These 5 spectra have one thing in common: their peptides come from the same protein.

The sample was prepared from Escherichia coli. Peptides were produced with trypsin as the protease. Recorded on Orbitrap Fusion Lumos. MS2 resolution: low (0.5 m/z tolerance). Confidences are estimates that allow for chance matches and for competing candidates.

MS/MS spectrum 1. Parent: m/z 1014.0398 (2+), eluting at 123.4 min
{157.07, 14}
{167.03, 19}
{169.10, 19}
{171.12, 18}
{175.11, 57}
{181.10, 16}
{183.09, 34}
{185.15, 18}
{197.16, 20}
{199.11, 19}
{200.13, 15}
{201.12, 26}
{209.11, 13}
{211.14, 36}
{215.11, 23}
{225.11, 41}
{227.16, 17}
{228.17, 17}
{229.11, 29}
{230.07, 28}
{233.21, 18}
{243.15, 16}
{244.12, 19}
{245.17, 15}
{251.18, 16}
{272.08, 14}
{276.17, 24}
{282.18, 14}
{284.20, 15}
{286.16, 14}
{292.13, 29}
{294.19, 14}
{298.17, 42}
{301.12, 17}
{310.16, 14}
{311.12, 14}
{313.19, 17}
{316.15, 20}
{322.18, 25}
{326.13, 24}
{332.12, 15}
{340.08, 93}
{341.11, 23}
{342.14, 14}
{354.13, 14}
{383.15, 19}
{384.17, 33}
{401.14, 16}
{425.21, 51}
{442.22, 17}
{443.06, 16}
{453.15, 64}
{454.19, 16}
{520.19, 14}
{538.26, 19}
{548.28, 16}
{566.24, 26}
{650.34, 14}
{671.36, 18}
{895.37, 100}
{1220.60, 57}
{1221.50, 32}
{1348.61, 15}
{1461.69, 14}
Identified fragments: 157.07 = y1-H2O+, 175.11 = y1+, 197.16 = a2+, 225.11 = b2+, 322.18 = y2+, 340.08 = b3+, 425.21 = a4+, 453.15 = b4+, 454.19 = b4+ isotope, 538.26 = a5+, 548.28 = b5-H2O+, 566.24 = b5+, 650.34 = y6+, 895.37 = y9+, 1220.60 = y12+, 1221.50 = y12+ isotope, 1348.61 = y13+, 1461.69 = y14+
Leading candidate: HSDIILKPLDGMGGASIFR
Posterior probability: 99%
Close rivals: nothing close

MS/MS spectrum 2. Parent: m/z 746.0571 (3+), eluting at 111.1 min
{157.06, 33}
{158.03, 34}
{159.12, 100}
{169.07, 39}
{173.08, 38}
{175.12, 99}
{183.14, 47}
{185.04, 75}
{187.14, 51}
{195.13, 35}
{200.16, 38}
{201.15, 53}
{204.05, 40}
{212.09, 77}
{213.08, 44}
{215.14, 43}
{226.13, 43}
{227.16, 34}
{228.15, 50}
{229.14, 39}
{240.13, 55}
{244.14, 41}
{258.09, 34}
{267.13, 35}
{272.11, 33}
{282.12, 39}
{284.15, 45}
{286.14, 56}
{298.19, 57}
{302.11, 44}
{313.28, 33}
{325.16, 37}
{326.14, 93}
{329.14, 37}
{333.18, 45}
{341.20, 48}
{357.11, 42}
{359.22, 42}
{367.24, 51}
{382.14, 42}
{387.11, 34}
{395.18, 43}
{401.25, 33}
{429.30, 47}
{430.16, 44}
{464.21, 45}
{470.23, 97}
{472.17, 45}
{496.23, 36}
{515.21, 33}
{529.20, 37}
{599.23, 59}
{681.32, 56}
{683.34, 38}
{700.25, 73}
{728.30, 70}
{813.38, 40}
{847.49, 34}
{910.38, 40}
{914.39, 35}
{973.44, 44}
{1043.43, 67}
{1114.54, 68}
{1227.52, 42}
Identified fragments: 157.06 = y1-H2O+, 175.12 = y1+, 200.16 = a2+, 228.15 = b2+, 329.14 = a3+, 333.18 = y3+, 357.11 = b3+, 470.23 = y4+, 529.20 = b5+, 599.23 = y5+, 700.25 = y6+, 813.38 = y7+, 910.38 = b9+, 914.39 = y8+, 1043.43 = y9+, 1114.54 = y10+, 1227.52 = y11+
Leading candidate: VKEGDPNLGVIAETLTEHGTR
Posterior probability: 99%
Close rivals: nothing close

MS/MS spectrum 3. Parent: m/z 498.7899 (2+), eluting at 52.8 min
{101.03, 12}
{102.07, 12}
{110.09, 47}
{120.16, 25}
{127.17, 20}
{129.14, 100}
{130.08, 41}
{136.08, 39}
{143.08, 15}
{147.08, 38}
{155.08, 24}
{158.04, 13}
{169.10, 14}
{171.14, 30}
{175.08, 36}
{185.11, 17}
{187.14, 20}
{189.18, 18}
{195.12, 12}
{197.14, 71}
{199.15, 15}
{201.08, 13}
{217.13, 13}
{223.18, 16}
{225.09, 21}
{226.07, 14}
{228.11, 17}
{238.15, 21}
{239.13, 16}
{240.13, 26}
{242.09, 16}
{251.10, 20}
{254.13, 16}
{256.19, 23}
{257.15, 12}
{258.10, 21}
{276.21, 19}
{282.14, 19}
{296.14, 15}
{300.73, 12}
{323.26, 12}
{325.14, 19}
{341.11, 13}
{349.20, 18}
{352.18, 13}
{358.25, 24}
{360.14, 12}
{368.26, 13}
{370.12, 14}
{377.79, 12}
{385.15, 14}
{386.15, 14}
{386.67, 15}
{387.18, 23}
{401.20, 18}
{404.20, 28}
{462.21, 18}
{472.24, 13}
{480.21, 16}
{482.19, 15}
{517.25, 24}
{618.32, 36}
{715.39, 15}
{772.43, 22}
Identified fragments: 129.14 = y1-H2O+, 147.08 = y1+, 197.14 = a2+, 225.09 = b2+, 254.13 = a3+, 258.10 = y2-H2O+, 276.21 = y2+, 282.14 = b3+, 358.25 = y6++, 386.67 = y7++, 404.20 = y3+, 462.21 = b5-H2O+, 480.21 = b5+, 517.25 = y4+, 618.32 = y5+, 715.39 = y6+, 772.43 = y7+
Leading candidate: (pyro)-QIGPTLKEK
Posterior probability: 99%
Close rivals: nothing close

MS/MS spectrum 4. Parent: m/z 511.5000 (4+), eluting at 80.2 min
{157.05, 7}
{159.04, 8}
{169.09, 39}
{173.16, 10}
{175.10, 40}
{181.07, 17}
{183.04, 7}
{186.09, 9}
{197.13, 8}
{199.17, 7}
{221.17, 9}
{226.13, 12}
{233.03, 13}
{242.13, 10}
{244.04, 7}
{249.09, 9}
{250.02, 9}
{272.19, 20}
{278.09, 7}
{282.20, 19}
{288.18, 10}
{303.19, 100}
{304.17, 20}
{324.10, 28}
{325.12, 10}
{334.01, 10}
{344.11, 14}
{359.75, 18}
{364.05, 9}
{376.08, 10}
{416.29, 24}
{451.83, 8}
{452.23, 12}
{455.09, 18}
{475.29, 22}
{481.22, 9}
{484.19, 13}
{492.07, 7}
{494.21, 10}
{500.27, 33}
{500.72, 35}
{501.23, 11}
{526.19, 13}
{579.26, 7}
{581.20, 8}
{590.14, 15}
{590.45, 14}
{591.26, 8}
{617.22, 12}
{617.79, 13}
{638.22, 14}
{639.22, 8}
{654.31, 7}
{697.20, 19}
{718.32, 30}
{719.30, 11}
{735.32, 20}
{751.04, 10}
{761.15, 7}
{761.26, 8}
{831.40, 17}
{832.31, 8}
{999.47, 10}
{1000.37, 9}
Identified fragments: 157.05 = y1-H2O+, 175.10 = y1+, 303.19 = y2+, 324.10 = b2+, 359.75 = y6++, 416.29 = y7++, 452.23 = y8++, 455.09 = b3+, 475.29 = y4+, 500.72 = y9++, 526.19 = b4+, 590.14 = y5+, 718.32 = y6+, 719.30 = y6+ isotope, 831.40 = y7+, 832.31 = y7+ isotope, 999.47 = y9+
Leading candidate: YC(cam)MAQNYLPAIKDGDKR
Posterior probability: 99%
Close rivals: nothing close

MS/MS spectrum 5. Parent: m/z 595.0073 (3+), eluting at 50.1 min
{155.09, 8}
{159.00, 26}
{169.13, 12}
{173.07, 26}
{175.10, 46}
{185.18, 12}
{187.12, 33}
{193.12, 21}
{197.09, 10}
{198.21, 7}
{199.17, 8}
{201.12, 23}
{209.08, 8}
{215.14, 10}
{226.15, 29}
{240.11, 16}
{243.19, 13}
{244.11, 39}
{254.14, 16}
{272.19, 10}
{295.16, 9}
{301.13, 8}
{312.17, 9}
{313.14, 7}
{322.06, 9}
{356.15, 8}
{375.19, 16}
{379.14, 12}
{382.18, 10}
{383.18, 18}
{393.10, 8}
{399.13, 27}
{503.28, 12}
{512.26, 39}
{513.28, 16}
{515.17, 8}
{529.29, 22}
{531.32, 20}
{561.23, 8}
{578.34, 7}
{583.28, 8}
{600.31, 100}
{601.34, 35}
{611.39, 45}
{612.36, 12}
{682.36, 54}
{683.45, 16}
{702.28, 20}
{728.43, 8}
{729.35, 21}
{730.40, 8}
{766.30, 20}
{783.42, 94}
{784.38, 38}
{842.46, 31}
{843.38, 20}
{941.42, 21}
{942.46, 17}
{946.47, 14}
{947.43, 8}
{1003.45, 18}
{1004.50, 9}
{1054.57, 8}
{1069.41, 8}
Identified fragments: 173.07 = a2+, 175.10 = y1+, 201.12 = b2+, 301.13 = y5++, 312.17 = b3-H2O+, 375.19 = y3+, 503.28 = y4+, 515.17 = b5+, 583.28 = y5-NH3+ or b11-H2O++, 600.31 = y5+, 601.34 = y5+ isotope, 728.43 = y6+, 729.35 = b7+, 730.40 = b7+ isotope, 842.46 = y7+ or b8+, 941.42 = b9+ or y8+, 1054.57 = y9+
Leading candidate: AEEKGTLIVNKPQSLR
Posterior probability: 99%
Close rivals: nothing close

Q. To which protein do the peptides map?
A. Glutathione synthetase (gshB, P58578).

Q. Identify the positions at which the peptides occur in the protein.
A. AEEKGTLIVNKPQSLR (105-120), HSDIILKPLDGMGGASIFR (154-172), VKEGDPNLGVIAETLTEHGTR (173-193), YCMAQNYLPAIKDGDKR (194-210), QIGPTLKEK (257-265).

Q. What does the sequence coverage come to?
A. Of 315 residues, they cover 82 (26%).